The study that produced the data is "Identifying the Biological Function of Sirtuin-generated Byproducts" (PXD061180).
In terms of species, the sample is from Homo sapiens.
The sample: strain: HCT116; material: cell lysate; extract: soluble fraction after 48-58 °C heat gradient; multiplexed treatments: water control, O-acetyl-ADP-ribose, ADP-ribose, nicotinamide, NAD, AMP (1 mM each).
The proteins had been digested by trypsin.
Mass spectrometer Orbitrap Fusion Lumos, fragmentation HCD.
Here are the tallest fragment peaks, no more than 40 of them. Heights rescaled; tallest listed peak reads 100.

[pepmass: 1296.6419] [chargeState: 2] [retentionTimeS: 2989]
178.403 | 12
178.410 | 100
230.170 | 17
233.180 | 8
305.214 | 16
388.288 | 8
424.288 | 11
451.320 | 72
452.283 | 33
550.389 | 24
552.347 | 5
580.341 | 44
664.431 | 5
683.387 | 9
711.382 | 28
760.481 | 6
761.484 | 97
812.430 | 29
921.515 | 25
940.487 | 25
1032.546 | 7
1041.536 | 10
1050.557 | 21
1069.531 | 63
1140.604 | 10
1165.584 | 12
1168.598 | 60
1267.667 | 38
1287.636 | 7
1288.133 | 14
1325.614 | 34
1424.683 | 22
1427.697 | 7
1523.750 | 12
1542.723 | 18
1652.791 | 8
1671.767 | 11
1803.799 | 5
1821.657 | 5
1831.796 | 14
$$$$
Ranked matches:
#1 [+304.2071]-FQMTQEVVC[+57.0215]DEC[+57.0215]PNVK[+304.2071] | 99%
PTMs: a TMTpro tag on the N-terminus, carbamidomethylation on C9, carbamidomethylation on C12 and a TMTpro tag on K16 | Elemental formula: C98[13C]14H180N24[15N]4O35S3 | Calculated monoisotopic mass: 2591.2679 Da | Precursor error: +0.5 ppm | Intensity explained: 84% | Bonds covered: 15 of 15 | Residues whose order the peaks leave open: none
Assigned peaks: {"305.214": "intact tag", "424.288": "a1", "451.320": "y1", "452.283": "b1", "550.389": "y2", "552.347": "a2", "580.341": "b2", "664.431": "y3", "683.387": "a3", "711.382": "b3", "761.484": "y4", "812.430": "b4", "921.515": "y5", "940.487": "b5", "1032.546": "y6-H2O", "1041.536": "a6", "1050.557": "y6", "1069.531": "b6", "1140.604": "a7", "1165.584": "y7", "1168.598": "b7", "1267.667": "b8", "1287.636": "precursor-H2O^2", "1288.133": "precursor-NH3^2", "1325.614": "y8", "1424.683": "y9", "1427.697": "b9", "1523.750": "y10", "1542.723": "b10", "1652.791": "y11", "1671.767": "b11", "1803.799": "a12", "1831.796": "b12"}